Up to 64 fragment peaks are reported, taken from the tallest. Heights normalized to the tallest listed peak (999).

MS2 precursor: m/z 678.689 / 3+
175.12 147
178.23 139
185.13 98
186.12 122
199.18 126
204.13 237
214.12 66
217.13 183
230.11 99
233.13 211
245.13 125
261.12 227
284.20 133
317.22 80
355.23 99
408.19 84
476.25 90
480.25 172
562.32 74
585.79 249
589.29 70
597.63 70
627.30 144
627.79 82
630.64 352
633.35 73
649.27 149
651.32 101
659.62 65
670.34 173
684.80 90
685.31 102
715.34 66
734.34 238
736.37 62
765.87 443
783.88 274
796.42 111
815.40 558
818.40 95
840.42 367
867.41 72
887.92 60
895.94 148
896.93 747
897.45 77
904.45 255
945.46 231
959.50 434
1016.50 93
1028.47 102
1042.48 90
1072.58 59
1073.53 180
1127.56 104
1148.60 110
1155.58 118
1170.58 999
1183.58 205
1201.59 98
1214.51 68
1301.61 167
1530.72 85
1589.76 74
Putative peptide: LLQLVVDTSPQGGLDEATR + a sodium ion in place of a proton (+21.982 Da) (site open) - 40%
Peak labels:
175.12 147 y1
178.23 139 n/a
185.13 98 n/a
186.12 122 n/a
199.18 126 a2
204.13 237 n/a
214.12 66 n/a
217.13 183 n/a
230.11 99 y4-NH3++
233.13 211 n/a
245.13 125 n/a
261.12 227 n/a
284.20 133 n/a
317.22 80 n/a
355.23 99 b3
408.19 84 n/a
476.25 90 y4
480.25 172 n/a
562.32 74 n/a
585.79 249 n/a
589.29 70 n/a
597.63 70 n/a
627.30 144 n/a
627.79 82 n/a
630.64 352 n/a
633.35 73 n/a
649.27 149 n/a
651.32 101 n/a
659.62 65 n/a
670.34 173 n/a
684.80 90 y13++
685.31 102 y13++ isotope
715.34 66 n/a
734.34 238 y14++
736.37 62 n/a
765.87 443 n/a
783.88 274 y15++
796.42 111 n/a
815.40 558 n/a
818.40 95 y8
840.42 367 y16++
867.41 72 n/a
887.92 60 n/a
895.94 148 y17-NH3++
896.93 747 n/a
897.45 77 n/a
904.45 255 y17++
945.46 231 n/a
959.50 434 n/a
1016.50 93 n/a
1028.47 102 n/a
1042.48 90 n/a
1072.58 59 n/a
1073.53 180 n/a
1127.56 104 n/a
1148.60 110 n/a
1155.58 118 n/a
1170.58 999 n/a
1183.58 205 n/a
1201.59 98 n/a
1214.51 68 n/a
1301.61 167 n/a
1530.72 85 n/a
1589.76 74 n/a

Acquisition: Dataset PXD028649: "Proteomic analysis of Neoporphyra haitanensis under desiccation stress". Species of origin: Pyropia haitanensis. The study asks how the intertidal red alga Neoporphyra haitanensis responds at the protein level to desiccation and rehydration cycling. Thalli were air-dried to set relative water contents and then rehydrated. These runs compare fully hydrated thalli with thalli dried to 5% relative water content, using label-free proteomics. Recorded for this sample: material: thalli; treatment: desiccation to 5% relative water content. enzyme=trypsin. MS2 spectra: HCD, acquired on Orbitrap Fusion Lumos.